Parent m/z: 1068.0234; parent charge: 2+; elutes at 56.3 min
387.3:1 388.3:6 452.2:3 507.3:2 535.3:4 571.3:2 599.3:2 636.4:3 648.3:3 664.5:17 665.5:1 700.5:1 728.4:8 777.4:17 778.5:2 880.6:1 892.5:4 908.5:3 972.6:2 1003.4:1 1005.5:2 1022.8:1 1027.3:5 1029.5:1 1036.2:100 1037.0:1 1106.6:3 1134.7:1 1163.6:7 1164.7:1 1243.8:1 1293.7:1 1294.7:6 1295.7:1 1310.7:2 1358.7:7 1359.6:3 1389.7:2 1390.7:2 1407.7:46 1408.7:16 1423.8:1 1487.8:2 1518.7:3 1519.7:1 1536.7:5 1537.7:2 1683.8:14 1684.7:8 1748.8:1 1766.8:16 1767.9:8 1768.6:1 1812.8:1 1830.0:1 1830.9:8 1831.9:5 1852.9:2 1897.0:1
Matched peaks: 648.3: y5+ | 777.4: y6+ +E | 892.5: y7+ +D | 1005.5: y8+ +I | 1106.6: y9+ +T | 1163.6: y10+ +G | 1407.7: y12+ +PF | 1536.7: y13+ +E | 1683.8: y14+ +F | 452.2: b1+ +[iTRAQ8plex]-M[Oxidation] | 599.3: b2+ +F | 728.4: b3+ +E | 1029.5: b6+ +PFG | 1358.7: b9+ +TID | 1518.7: y13-H2O+ | 778.5: y6+ iso1 | 1164.7: y10+ iso1 | 1359.6: b9+ iso1 | 1408.7: y12+ iso1 | 1537.7: y13+ iso1 | 1684.7: y14+ iso1
First choice: [iTRAQ8plex]-M[Oxidation]FEPFGTIDEC[Carbamidomethyl]TVLR (confidence 99%)
Mods: an iTRAQ 8-plex tag on the N-terminus, oxidation on M1 and carbamidomethylation on C11; Explained intensity: 42%; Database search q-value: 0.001

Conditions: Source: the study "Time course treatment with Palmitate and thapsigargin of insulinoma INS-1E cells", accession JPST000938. The specimen is from Rattus rattus. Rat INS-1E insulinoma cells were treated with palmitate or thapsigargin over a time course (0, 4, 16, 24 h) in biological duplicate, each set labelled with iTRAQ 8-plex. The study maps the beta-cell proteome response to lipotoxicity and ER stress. Conditions of this sample: material: INS-1E insulinoma cells; strain: INS-1E. Proteins were cut into peptides with trypsin. MS instrument: LTQ Orbitrap Velos | fragmentation: CID. Expect fragment mass errors of up to 0.5 m/z.